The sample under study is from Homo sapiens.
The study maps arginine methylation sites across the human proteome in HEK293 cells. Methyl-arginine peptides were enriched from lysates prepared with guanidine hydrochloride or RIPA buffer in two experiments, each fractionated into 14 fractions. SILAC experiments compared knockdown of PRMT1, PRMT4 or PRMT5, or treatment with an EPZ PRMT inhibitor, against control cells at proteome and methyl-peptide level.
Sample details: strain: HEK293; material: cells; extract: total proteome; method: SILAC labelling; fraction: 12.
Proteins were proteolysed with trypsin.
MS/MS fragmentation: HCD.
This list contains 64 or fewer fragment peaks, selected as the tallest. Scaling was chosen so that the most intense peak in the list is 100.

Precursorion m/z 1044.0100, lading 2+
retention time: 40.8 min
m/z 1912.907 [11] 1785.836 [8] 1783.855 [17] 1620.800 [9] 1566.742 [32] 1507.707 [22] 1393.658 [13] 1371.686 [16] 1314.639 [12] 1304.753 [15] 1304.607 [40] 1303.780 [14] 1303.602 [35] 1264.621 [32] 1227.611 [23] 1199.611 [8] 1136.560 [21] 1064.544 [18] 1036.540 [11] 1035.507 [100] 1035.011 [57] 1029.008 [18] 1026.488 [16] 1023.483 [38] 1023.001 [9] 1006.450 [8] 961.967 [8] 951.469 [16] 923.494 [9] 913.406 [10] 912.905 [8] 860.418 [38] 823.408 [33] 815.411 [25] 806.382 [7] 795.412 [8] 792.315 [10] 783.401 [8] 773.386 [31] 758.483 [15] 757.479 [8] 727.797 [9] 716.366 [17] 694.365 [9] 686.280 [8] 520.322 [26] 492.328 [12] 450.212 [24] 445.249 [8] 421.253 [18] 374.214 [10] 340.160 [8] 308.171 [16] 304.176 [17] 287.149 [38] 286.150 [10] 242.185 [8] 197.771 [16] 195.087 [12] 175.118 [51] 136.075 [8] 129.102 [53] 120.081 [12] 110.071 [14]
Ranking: {"FRYLNEQLYSGPSSAAQR": "90%"}
Elemental formula: C92H139N27O29
Error: -8.5 ppm
Matched intensity: 59%
Cleavages seen: 13 of 17
Protein's organism: Homo sapiens
Observed mass: 2086.005 Da
Stretches of unproven order: F1-R2, P12-S14, A16-Q17
Annotated peaks:
m/z 1912.907 [11](b17) 1785.836 [8](unknown) 1783.855 [17](y16) 1620.800 [9](y15) 1566.742 [32](unknown) 1507.707 [22](y14) 1393.658 [13](y13) 1371.686 [16](unknown) 1314.639 [12](b10) 1304.753 [15](unknown) 1304.607 [40](unknown) 1303.780 [14](unknown) 1303.602 [35](unknown) 1264.621 [32](y12) 1227.611 [23](b9) 1199.611 [8](a9) 1136.560 [21](y11) 1064.544 [18](b8) 1036.540 [11](unknown) 1035.507 [100](precursor-NH3^2) 1035.011 [57](precursor-H2O^2) 1029.008 [18](unknown) 1026.488 [16](unknown) 1023.483 [38](y10) 1023.001 [9](unknown) 1006.450 [8](y10-NH3) 961.967 [8](y17-NH3^2) 951.469 [16](b7) 923.494 [9](unknown) 913.406 [10](unknown) 912.905 [8](unknown) 860.418 [38](y9) 823.408 [33](b6) 815.411 [25](unknown) 806.382 [7](b6-NH3) 795.412 [8](a6) 792.315 [10](unknown) 783.401 [8](unknown) 773.386 [31](y8) 758.483 [15](unknown) 757.479 [8](unknown) 727.797 [9](unknown) 716.366 [17](y7) 694.365 [9](b5) 686.280 [8](unknown) 520.322 [26](unknown) 492.328 [12](unknown) 450.212 [24](b3-NH3) 445.249 [8](y4) 421.253 [18](unknown) 374.214 [10](y3) 340.160 [8](unknown) 308.171 [16](unknown) 304.176 [17](b2) 287.149 [38](b2-NH3) 286.150 [10](y2-NH3) 242.185 [8](unknown) 197.771 [16](unknown) 195.087 [12](unknown) 175.118 [51](y1) 136.075 [8](Y immonium) 129.102 [53](unknown) 120.081 [12](F immonium) 110.071 [14](unknown)